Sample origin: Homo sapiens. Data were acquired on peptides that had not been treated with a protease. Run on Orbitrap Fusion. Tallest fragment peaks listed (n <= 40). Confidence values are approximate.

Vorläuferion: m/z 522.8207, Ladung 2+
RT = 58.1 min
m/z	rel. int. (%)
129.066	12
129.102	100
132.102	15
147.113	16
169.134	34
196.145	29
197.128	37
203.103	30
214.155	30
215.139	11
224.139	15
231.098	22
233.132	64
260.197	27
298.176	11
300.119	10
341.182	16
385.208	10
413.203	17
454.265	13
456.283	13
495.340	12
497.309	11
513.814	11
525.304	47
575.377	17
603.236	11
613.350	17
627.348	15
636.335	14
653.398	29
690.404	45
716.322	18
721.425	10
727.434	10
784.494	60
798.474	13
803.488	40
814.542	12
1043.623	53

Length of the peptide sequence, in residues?
It has 9 residues.

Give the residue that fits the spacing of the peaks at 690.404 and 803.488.
The distance between the peaks is 113.084, which fits the residue mass of leucine or isoleucine (L/I), 113.084.

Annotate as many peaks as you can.
| m/z | ion |
|---|---|
| 147.113 | y1 |
| 260.197 | y2 |
| 575.377 | y5 |
| 690.404 | y6 |
| 803.488 | y7 |
| 129.102 | y1-18 |
| 224.139 | b2-18 |
| 214.155 | a2 |
| 513.814 | parent-18^2+ |

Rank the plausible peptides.
1. QIIDTTLLK, 0.99

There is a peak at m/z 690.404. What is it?
Peak m/z 690.404 -> y6: the last 6 residues (DTTLLK), charge 1+.

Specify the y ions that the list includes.
y1, y2, y5, y6 and y7.

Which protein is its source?
Vam6/Vps39-like protein (VPS39, Q96JC1), residues 458 to 466.